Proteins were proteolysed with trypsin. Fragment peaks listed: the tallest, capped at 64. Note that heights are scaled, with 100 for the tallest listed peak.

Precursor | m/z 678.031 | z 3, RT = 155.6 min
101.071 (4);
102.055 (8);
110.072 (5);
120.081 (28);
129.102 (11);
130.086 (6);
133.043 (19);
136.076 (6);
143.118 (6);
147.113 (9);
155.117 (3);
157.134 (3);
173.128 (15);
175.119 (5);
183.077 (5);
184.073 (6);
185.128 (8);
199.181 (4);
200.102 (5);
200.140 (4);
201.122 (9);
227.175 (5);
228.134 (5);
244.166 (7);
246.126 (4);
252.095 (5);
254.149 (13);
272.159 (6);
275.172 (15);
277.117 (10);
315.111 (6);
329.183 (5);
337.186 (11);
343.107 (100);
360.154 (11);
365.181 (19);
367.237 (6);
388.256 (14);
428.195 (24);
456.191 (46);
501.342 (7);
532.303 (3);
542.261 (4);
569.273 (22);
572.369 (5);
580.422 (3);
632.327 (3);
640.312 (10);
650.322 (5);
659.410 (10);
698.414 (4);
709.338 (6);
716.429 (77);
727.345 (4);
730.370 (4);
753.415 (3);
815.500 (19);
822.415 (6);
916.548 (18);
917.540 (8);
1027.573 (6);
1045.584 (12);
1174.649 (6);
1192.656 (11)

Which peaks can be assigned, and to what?
b3 = 343.107; y8 = 716.429; b4 = 456.191; immonium F = 120.081; a4 = 428.195; b5 = 569.273; immonium C(cam) = 133.043; y9 = 815.500; y10 = 916.548; y3 = 275.172; y4 = 388.256; LAS-H2O internal = 254.149; y11 = 1045.584; y12 = 1192.656; y1-H2O = 129.102; y7 = 659.410; FE internal = 277.117; b6 = 640.312; y2-NH3 = 201.122; y1 = 147.113; immonium E = 102.055; LA internal = 185.128; y5 = 501.342; y12-H2O = 1174.649; b7-H2O = 709.338; a3 = 315.111; y11-H2O = 1027.573; b8-H2O = 822.415; y1-NH3 = 130.086; LAS internal = 272.159; GSAL internal = 329.183; y6 = 572.369; IL internal = 227.175; b2 = 183.077; b7 = 727.345; y2-H2O = 200.140; IL-CO internal = 199.181; y8-H2O = 698.414; immonium Q = 101.071; LA-CO internal = 157.134

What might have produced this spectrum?
(pyro)-QAC(cam)ILASIFETVGSALLGAK
P(correct): 99%

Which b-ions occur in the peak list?
b2, b3, b4, b5, b6 and b7.

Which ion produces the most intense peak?
Assignment for m/z 343.107: b3, i.e. the first 3 residues (QAC), charge 1+.